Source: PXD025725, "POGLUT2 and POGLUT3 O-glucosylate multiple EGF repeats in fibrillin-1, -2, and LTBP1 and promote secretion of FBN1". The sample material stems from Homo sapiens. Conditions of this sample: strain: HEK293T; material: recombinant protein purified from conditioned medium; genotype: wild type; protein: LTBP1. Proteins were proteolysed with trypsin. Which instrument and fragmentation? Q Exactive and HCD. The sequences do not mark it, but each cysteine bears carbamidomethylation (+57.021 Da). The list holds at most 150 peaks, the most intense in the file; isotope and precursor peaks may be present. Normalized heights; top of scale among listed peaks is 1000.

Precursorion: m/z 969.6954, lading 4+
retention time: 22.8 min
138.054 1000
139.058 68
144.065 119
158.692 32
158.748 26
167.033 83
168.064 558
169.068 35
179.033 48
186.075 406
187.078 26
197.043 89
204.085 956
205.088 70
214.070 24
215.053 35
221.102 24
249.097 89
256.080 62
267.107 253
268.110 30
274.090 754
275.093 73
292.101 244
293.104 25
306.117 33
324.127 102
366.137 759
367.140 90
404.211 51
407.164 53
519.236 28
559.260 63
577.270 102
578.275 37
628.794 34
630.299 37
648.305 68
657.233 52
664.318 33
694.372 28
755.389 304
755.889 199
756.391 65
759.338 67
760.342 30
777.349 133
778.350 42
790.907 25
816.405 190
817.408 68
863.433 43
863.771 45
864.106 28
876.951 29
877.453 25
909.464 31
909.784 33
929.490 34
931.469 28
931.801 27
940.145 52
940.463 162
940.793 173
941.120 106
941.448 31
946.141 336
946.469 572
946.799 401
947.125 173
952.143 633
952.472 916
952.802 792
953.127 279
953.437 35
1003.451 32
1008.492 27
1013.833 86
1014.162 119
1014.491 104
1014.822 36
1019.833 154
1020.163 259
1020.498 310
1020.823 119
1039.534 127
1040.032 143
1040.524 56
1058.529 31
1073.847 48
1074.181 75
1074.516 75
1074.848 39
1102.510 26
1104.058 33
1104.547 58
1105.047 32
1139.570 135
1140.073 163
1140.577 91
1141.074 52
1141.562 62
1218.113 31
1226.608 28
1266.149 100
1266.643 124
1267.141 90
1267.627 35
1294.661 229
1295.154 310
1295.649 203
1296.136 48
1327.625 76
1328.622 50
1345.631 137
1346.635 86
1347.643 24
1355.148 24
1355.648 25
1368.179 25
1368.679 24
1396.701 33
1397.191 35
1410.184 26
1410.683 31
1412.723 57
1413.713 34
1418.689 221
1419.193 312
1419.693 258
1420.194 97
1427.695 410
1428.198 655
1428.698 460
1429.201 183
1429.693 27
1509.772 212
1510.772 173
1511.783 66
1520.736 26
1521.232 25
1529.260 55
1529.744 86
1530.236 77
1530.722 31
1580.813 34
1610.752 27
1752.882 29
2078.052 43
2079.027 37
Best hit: EHGPGVAEPEVATAPPEKEIPSLDQEK + O-linked sugar of composition HexNAc2Hex2NeuAc1 (+1021.360 Da) (site open)
Conf.: high
Peak assignments:
138.054  HexNAc fragment oxonium
139.058  HexNAc fragment oxonium isotope
144.065  HexNAc fragment oxonium
168.064  HexNAc-2H2O oxonium
169.068  HexNAc-2H2O oxonium isotope
186.075  HexNAc-H2O oxonium
187.078  HexNAc-H2O oxonium isotope
204.085  HexNAc oxonium
205.088  HexNAc oxonium isotope
249.097  b2-H2O
267.107  b2
268.110  b2 isotope
274.090  NeuAc-H2O oxonium
275.093  NeuAc-H2O oxonium isotope
292.101  NeuAc oxonium
293.104  NeuAc oxonium isotope
306.117  b3-H2O
324.127  b3
366.137  HexHexNAc oxonium
367.140  HexHexNAc oxonium isotope
404.211  y3
519.236  y4
559.260  b6-H2O
577.270  b6
578.275  b6 isotope
628.794  b13-H2O++
630.299  b7-H2O
648.305  b7
657.233  HexHexNAcNeuAc oxonium
664.318  b14-H2O++
694.372  internal PPEKEI
755.389  y13++
755.889  y13++ isotope
756.391  y13++ 2nd isotope
759.338  b8-H2O
760.342  b8-H2O isotope
777.349  b8
778.350  b8 isotope
790.907  y14++
816.405  y7
817.408  y7 isotope
863.433  y25+++
863.771  y25+++ isotope
864.106  y25+++ 2nd isotope
876.951  y16++
877.453  y16++ isotope
929.490  y8
952.143  Y0+++
952.472  Y0+++ isotope
952.802  Y0+++ 2nd isotope
1003.451  b10
1019.833  Y1+++
1020.163  Y1+++ isotope
1020.498  Y1+++ 2nd isotope
1039.534  y19++
1040.032  y19++ isotope
1058.529  y9
1074.516  a11
1102.510  b11
1104.058  y20++
1139.570  y21++
1140.073  y21++ isotope
1140.577  y21++ 2nd isotope
1141.074  y21++ 3rd isotope
1266.149  y24++
1266.643  y24++ isotope
1267.141  y24++ 2nd isotope
1294.661  y25++
1295.154  y25++ isotope
1295.649  y25++ 2nd isotope
1327.625  b14-H2O
1328.622  b14-H2O isotope
1345.631  b14
1346.635  b14 isotope
1347.643  b14 2nd isotope
1412.723  y12
1427.695  Y0++
1428.198  Y0++ isotope
1428.698  Y0++ 2nd isotope
1429.201  Y0++ 3rd isotope
1509.772  y13
1510.772  y13 isotope
1511.783  y13 2nd isotope
1529.260  Y1++
1580.813  y14
1752.882  y16
2078.052  y19